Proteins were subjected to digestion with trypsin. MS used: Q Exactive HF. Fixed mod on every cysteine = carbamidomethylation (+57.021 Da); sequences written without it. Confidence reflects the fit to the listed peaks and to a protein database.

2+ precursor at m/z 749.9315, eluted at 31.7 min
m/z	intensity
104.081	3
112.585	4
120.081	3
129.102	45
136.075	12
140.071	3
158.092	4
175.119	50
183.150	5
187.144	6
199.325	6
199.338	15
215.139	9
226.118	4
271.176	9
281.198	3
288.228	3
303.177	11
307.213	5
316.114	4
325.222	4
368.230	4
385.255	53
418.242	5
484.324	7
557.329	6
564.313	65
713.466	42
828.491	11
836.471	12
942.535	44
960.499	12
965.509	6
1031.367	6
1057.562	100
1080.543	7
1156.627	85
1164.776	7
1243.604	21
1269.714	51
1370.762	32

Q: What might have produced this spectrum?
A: KTLVDNDTKVPLR - high, 99%

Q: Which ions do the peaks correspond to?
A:
158.092 → y1-NH3
175.119 → y1
187.144 → int TL-CO
215.139 → int TL
271.176 → y2-NH3
325.222 → b3-H2O
368.230 → y3-NH3
385.255 → y3
484.324 → y4
557.329 → b5
713.466 → y6
828.491 → y7
942.535 → y8
1057.562 → y9
1156.627 → y10
1269.714 → y11
1370.762 → y12
Likely co-fragmented peptide: QEYDESGPAIVHR [z=2] - y8 836.471, y9 965.509, y10 1080.543, y11 1243.604